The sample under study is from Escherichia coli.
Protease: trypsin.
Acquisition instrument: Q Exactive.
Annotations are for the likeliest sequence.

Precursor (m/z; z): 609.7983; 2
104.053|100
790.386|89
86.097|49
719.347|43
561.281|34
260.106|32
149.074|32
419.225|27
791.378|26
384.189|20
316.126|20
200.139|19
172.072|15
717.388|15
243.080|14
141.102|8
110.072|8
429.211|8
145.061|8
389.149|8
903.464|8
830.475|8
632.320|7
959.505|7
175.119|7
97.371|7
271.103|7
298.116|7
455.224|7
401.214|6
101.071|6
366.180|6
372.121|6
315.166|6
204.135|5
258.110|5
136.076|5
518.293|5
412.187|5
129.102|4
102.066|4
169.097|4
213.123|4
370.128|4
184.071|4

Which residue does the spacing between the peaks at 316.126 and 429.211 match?
Delta = 113.085; match: leucine or isoleucine (L/I) (residue mass 113.084).

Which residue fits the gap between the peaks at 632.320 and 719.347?
Between the peaks lies a gap of 87.027, matching serine (S), for which the residue mass is 87.032.

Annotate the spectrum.
175.119 = y(1), 561.281 = y(5), 632.320 = y(6), 719.347 = y(7), 790.386 = y(8), 903.464 = y(9), 145.061 = b(2), 316.126 = b(4), 429.211 = b(5), 184.071 = b(3)-H2O, 298.116 = b(4)-H2O, 412.187 = b(5)-NH3, 401.214 = a(5), 141.102 = internal-AP-CO, 169.097 = internal-AP, 172.072 = internal-GN, 86.097 = imm(L/I), 104.053 = imm(M)

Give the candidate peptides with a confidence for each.
GSGNIASAPAMSR (0.99)

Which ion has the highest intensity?
m/z 104.053 is imm(M): the immonium ion of methionine.

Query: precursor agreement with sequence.
A theoretical m/z of 609.7984 puts the error at -0.2 ppm.

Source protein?
Nicotinate-nucleotide--dimethylbenzimidazole phosphoribosyltransferase (cobT, Q8X8V0), residues 134 to 146.

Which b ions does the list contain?
b2, b4 and b5.